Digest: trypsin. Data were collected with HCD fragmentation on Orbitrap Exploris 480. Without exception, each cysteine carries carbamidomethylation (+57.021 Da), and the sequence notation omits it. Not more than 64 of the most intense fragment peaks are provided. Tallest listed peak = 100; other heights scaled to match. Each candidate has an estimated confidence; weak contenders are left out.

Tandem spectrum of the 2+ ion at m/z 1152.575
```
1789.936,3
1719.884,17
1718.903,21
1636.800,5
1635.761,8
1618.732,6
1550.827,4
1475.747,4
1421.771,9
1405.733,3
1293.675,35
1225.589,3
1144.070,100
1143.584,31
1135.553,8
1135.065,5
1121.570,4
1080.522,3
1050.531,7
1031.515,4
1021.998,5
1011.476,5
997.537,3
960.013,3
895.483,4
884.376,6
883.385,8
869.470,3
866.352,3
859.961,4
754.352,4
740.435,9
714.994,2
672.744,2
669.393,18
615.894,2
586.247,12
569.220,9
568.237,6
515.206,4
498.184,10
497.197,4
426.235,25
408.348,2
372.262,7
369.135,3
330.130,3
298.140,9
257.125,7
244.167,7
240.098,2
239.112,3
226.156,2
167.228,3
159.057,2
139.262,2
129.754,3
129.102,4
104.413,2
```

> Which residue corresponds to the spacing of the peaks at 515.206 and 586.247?
Measured gap 71.041 versus residue mass 71.037: a match to alanine (A).

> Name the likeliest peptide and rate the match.
  QQEEAPAEKPAQQEAPAEKPK (99%)

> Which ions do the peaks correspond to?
{"129.10": "y1-18", "226.16": "y2-18", "239.11": "b2-18", "240.10": "b2-17", "244.17": "y2", "257.13": "b2", "298.14": "internal EAP", "330.13": "internal EEA", "369.14": "b3-17", "372.26": "y3", "426.24": "internal PAEK", "497.20": "b4-18", "498.18": "b4-17", "515.21": "b4", "568.24": "b5-18", "569.22": "b5-17", "586.25": "b5", "669.39": "y6", "740.44": "y7", "754.35": "b7", "859.96": "y16^2+", "866.35": "b8-17", "869.47": "y8", "883.39": "b8", "895.48": "y17^2+", "960.01": "y18^2+", "997.54": "y9", "1011.48": "b9", "1022.00": "b19-18^2+", "1143.58": "precursor-18^2+", "1144.07": "precursor-17^2+", "1293.68": "y12", "1421.77": "y13", "1550.83": "y14", "1618.73": "b15-17", "1635.76": "b15", "1718.90": "y16", "1789.94": "y17"}

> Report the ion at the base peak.
m/z 1144.070 is due to precursor-17^2+, that is, the whole peptide after loss of ammonia.